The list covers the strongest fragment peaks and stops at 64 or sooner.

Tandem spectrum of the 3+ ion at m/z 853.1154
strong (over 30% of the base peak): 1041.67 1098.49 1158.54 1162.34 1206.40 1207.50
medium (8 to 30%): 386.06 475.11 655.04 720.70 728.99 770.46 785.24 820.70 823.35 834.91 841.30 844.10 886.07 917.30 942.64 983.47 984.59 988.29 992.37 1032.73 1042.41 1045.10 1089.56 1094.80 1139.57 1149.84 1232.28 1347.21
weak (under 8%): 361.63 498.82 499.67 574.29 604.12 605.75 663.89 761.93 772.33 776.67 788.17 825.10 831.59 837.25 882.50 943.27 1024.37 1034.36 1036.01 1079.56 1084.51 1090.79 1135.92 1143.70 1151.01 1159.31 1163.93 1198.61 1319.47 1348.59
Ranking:
- IQQVWSKLNLDDEAEDVVIQSK (prob. 99%)
Chemical formula: C112H181N29O39 | Matched intensity: 59% | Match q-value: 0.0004 | Organism: Trichococcus patagoniensis | Observed mass: 2556.324 Da | Residues the ladder does not order: I1-Q2, W5-K7, N9-D11, E15-V17
Labelled peaks:
  1041.67 b18 2+
  1206.40 b21 2+
  1158.54 y20 2+
  1162.34 b20 2+
  1098.49 b19 2+
  992.37 b17 2+
  820.70 b14 2+
  917.30 y8
  1232.28 y11
  475.11 y4
  1094.80 y19 2+
  988.29 y9
  785.24 b13 2+
  983.47 b8
  1089.56 b19-H2O 2+
  844.10 y15 2+
  1045.10 y18 2+
  655.04 b5 or b11-NH3 2+
  720.70 b12 2+
  574.29 y5
  1079.56 b9-H2O
  1036.01 y18-H2O 2+

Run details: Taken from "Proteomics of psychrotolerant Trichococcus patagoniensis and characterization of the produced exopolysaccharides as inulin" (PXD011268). Biological source: Trichococcus patagoniensis. Recorded for this sample: strain: DSM 18806T; material: cells; treatment: growth at 0 °C; extract: French press lysate, in-gel tryptic digest; fraction: gel slice b. Protease for the digest: trypsin. Instrument and fragmentation method: LTQ Orbitrap, CID. Fragment m/z values are accurate only to about 0.5.